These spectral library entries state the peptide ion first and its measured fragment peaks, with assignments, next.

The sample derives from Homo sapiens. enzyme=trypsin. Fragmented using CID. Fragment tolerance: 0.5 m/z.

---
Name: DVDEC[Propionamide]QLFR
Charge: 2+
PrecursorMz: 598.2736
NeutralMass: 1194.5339
moz: [187.2, 215.1, 262.3, 322.3, 323.3, 330.3, 342.3, 375.4, 427.5, 435.4, 455.4, 459.3, 482.6, 484.4, 491.5, 524.5, 527.6, 545.4, 546.4, 547.3, 549.3, 550.4, 562.9, 563.5, 564.6, 571.6, 575.6, 577.5, 578.9, 579.7, 580.5, 581.4, 584.7, 588.1, 589.1, 631.5, 633.4, 644.6, 645.6, 648.4, 649.4, 654.6, 707.6, 737.5, 738.6, 740.6, 741.6, 749.9, 761.4, 795.4, 801.5, 805.7, 818.6, 829.6, 856.6, 866.6, 867.7, 874.6, 875.5, 931.7, 981.6, 982.6, 1021.7, 1022.7]
ab: [19, 18, 14, 52, 10, 11, 18, 24, 13, 25, 34, 19, 15, 10, 100, 9, 9, 38, 17, 9, 17, 10, 10, 23, 9, 13, 12, 15, 10, 21, 27, 14, 11, 32, 17, 10, 11, 21, 10, 20, 8, 14, 9, 53, 25, 68, 33, 9, 14, 10, 11, 10, 19, 9, 12, 22, 10, 48, 16, 14, 87, 43, 31, 18]
assignment: ["a2", "b2", null, "y2", null, "b3", null, null, null, "y3", null, "b4", null, null, "y7^2+", null, null, null, null, null, null, null, null, "y4", "y4 M+1", null, null, null, null, null, null, null, null, null, null, null, "b5", null, null, null, null, null, null, "y5", "y5 M+1", null, null, null, "b6", null, null, null, null, null, "b7-H2O", "y6", "y6 M+1", "b7", "b7 M+1", null, "y7", "y7 M+1", "b8", "b8 M+1"]
Posterior probability: 90%

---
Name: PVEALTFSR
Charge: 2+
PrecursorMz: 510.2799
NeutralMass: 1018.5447
moz: [169.2, 175.1, 197.1, 245.2, 262.3, 326.3, 378.5, 396.3, 397.4, 398.9, 400.4, 409.4, 424.3, 431.6, 437.7, 442.7, 452.6, 457.4, 462.1, 464.5, 465.4, 466.4, 474.4, 475.3, 478.6, 481.4, 482.4, 489.3, 491.4, 492.4, 493.4, 495.4, 496.4, 498.4, 499.4, 500.5, 501.4, 503.6, 504.2, 565.1, 597.3, 599.9, 614.1, 617.4, 623.4, 624.5, 642.0, 642.9, 655.8, 664.7, 665.5, 694.5, 695.5, 704.3, 708.4, 732.6, 738.5, 755.6, 756.7, 823.6, 824.7, 829.8, 833.6, 922.8]
ab: [14, 9, 15, 13, 12, 16, 9, 9, 24, 42, 15, 17, 13, 11, 11, 11, 8, 9, 9, 18, 8, 62, 15, 21, 10, 10, 17, 8, 34, 99, 53, 15, 9, 30, 9, 52, 52, 12, 12, 10, 10, 8, 12, 9, 24, 11, 18, 8, 13, 100, 34, 28, 9, 9, 8, 16, 9, 11, 20, 90, 36, 12, 10, 8]
assignment: ["a2", "y1", "b2", "y2-NH3", "y2", "b3", null, null, "b4", null, null, "y3", null, null, null, null, null, null, "y8^2+", null, null, null, null, null, null, null, null, null, null, "b5-H2O", null, null, null, null, null, null, null, null, null, null, null, null, null, null, "y5", "y5 M+1", null, null, null, null, null, "y6", "y6 M+1", null, null, null, null, null, null, "y7", "y7 M+1", null, null, null]
Posterior probability: 99%

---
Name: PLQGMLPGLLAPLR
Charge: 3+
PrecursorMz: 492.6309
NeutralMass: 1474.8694
moz: [236.3, 237.3, 254.3, 255.3, 276.4, 280.1, 285.4, 298.4, 335.4, 339.4, 353.4, 364.4, 365.3, 379.5, 381.4, 385.3, 386.4, 391.4, 393.4, 405.3, 419.0, 421.3, 429.4, 431.3, 432.4, 433.2, 434.5, 435.5, 440.6, 446.4, 447.4, 448.4, 449.4, 450.4, 454.5, 455.4, 456.4, 457.4, 458.6, 459.5, 463.4, 464.4, 465.3, 466.5, 467.3, 473.3, 474.4, 475.5, 476.5, 477.2, 482.6, 483.6, 484.4, 511.0, 511.8, 527.4, 546.5, 547.4, 569.5, 570.5, 640.5, 794.7, 907.7, 908.7]
ab: [32, 6, 48, 7, 3, 8, 7, 4, 3, 4, 3, 4, 5, 5, 5, 33, 5, 4, 3, 4, 20, 3, 4, 7, 5, 6, 3, 4, 7, 3, 9, 6, 8, 3, 27, 8, 40, 26, 4, 4, 6, 6, 7, 3, 6, 25, 70, 100, 13, 4, 10, 13, 4, 26, 3, 9, 39, 7, 23, 7, 9, 5, 14, 9]
assignment: [null, null, null, null, null, null, null, null, null, "b3", null, null, null, null, null, "y3", "y3 M+1", null, null, null, "y8^2+", null, null, null, null, null, null, null, null, null, null, null, null, null, "b9^2+", null, "y4", null, null, null, null, null, null, null, null, null, null, "y9^2+", null, null, null, null, null, "b10^2+", null, "b5", "b11^2+", null, "y5", "y5 M+1", "b6", null, "b9", "b9 M+1"]
Posterior probability: 99%

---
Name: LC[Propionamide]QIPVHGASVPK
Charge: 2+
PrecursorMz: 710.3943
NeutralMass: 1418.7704
moz: [244.3, 288.3, 301.4, 416.3, 417.4, 490.5, 497.4, 498.4, 501.5, 529.4, 530.4, 558.3, 559.2, 561.5, 567.5, 576.4, 583.6, 617.0, 627.8, 648.5, 654.3, 655.2, 656.9, 657.7, 660.4, 663.7, 668.6, 669.2, 674.6, 675.4, 679.3, 681.5, 682.5, 683.5, 684.2, 684.8, 689.1, 691.4, 692.6, 693.6, 695.7, 696.6, 697.4, 698.4, 700.3, 701.2, 747.7, 834.7, 836.7, 862.7, 891.8, 892.8, 893.8, 927.7, 962.8, 963.8, 1004.8, 1005.8, 1132.9, 1133.9, 1158.8, 1176.8, 1177.8, 1178.8]
ab: [7, 8, 13, 23, 5, 9, 25, 6, 7, 20, 7, 20, 7, 8, 10, 10, 7, 7, 5, 10, 18, 10, 13, 8, 5, 5, 9, 9, 14, 7, 5, 6, 10, 14, 12, 8, 6, 21, 26, 12, 12, 6, 6, 6, 18, 10, 5, 8, 5, 8, 100, 44, 9, 6, 8, 5, 12, 7, 8, 7, 7, 20, 11, 5]
assignment: ["y2", "b2", null, "b3", "b3 M+1", null, null, null, null, "b4", "b4 M+1", "y6", "y6 M+1", null, null, null, null, null, null, null, "y12^2+", null, null, null, null, null, null, null, null, null, null, null, null, null, null, null, null, null, null, null, "y7", "y7 M+1", null, null, null, null, null, null, null, "b7", "y9", "y9 M+1", null, null, null, null, "y10", "y10 M+1", "y11", "y11 M+1", "b11-H2O", "b11", "b11 M+1", null]
Posterior probability: 90%